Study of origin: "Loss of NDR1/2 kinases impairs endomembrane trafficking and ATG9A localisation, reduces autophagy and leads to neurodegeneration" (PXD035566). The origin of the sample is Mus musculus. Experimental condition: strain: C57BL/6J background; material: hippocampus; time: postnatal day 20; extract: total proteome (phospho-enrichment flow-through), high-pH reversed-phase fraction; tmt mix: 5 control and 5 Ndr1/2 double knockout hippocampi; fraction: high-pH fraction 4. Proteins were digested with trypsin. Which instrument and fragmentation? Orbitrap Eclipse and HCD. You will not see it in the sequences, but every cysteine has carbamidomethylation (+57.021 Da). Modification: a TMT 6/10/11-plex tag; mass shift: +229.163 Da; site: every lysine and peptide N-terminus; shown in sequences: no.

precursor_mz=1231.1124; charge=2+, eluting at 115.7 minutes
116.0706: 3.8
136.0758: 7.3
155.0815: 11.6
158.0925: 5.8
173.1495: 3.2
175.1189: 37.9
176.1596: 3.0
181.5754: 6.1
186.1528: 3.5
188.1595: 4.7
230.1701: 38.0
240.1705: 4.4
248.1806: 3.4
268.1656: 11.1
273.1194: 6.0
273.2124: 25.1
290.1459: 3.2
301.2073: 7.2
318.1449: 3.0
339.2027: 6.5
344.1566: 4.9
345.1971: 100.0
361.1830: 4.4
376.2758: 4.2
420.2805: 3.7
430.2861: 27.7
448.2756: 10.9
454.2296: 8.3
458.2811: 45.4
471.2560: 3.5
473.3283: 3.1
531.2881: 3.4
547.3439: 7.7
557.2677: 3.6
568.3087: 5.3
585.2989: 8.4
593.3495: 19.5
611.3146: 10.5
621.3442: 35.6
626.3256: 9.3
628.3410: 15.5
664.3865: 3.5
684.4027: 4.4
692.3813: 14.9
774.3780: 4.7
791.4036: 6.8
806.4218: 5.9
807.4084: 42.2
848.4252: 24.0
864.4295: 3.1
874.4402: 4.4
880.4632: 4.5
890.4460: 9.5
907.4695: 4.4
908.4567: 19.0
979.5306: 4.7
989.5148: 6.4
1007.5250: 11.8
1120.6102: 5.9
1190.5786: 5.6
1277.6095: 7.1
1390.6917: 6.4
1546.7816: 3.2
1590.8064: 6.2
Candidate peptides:
1. DLYAN[Deamidated]TVLSGGTTM[Oxidation]YPGIADR, uncertain, 50%
2. DLYAN[Deamidated]TVLSGGTTM[Oxidation]YPGLADR, uncertain, 50%
Matched peaks (top candidate): 345.1971 = b1 | 458.2811 = b2 | 807.4084 = b5 | 230.1701 = whole tag | 175.1189 = y1 | 621.3442 = b3 | 430.2861 = a2 | 593.3495 = a3 | 908.4567 = b6 | 628.3410 = y6 | 692.3813 = b4 | 1007.5250 = b7 | 155.0815 = int PG | 268.1656 = int PGI | 611.3146 = y6-17 | 890.4460 = b6-18 | 454.2296 = int PGIAD | 136.0758 = imm Y | 1277.6095 = y13-64 | 791.4036 = y7 | 339.2027 = int PGIA | 1390.6917 = y14-64 | 989.5148 = b7-18 | 1590.8064 = y16-64 | 273.1194 = y2-17 | 1120.6102 = b8 | 158.0925 = y1-17 | 1190.5786 = y12-64 | 344.1566 = y3-17 | 979.5306 = a7 | 774.3780 = y7-17 | 880.4632 = a6 | 361.1830 = y3 | 874.4402 = y8-64 | 664.3865 = a4 | 531.2881 = y5 | 290.1459 = y2 | 318.1449 = int YPG